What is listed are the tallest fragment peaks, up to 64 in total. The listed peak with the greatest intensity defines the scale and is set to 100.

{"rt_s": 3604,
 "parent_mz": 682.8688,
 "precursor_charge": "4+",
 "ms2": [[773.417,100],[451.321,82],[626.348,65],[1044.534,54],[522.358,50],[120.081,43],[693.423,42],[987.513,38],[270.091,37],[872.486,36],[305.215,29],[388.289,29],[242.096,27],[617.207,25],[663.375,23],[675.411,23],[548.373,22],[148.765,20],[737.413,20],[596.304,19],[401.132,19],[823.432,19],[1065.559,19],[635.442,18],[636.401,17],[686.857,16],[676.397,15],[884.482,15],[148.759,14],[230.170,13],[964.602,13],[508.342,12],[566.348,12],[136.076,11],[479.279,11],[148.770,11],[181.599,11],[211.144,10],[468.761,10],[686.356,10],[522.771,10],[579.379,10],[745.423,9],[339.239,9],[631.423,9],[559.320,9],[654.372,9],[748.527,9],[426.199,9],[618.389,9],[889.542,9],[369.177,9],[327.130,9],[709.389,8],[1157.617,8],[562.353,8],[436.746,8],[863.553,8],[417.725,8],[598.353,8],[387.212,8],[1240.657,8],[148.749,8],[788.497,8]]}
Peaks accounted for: 451.321 [y1], 120.081 [Imm-F], 305.215 [whole tag], 737.413 [y4], 596.304 [b3], 823.432 [b5], 1065.559 [b7], 884.482 [y5], 566.348 [y2], 426.199 [internal PDNV], 327.130 [internal PDN], 709.389 [b4]
Candidates:
1. [TMTpro]-GM[Oxidation]SLNLEPDNVGVVVFGNDK[TMTpro] (0.90)
Molecular formula: C107[13C]14H196N26[15N]4O38S
Share of listed intensity explained: 22%
Neutral mass: 2727.446 Da
Stretches of unproven order: G1-S3, L6-E7, P8-V15, G17-N18

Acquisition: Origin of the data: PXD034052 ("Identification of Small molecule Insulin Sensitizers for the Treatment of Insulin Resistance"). The sample material stems from Mus musculus. Reduction, alkylation, SP3 cleanup, trypsin/Lys-C digestion, TMTpro-16plex labelling, pooling, basic pH reverse-phase fractionation (24 fractions, 12 analysed), stage-tip desalting, LC-MS/MS on Orbitrap Eclipse. Experimental condition: multiplex: pooled TMTpro-16plex channels of mixed experimental conditions. Proteolysis was carried out with trypsin. The spectra come from Orbitrap Eclipse, and fragmentation was by HCD.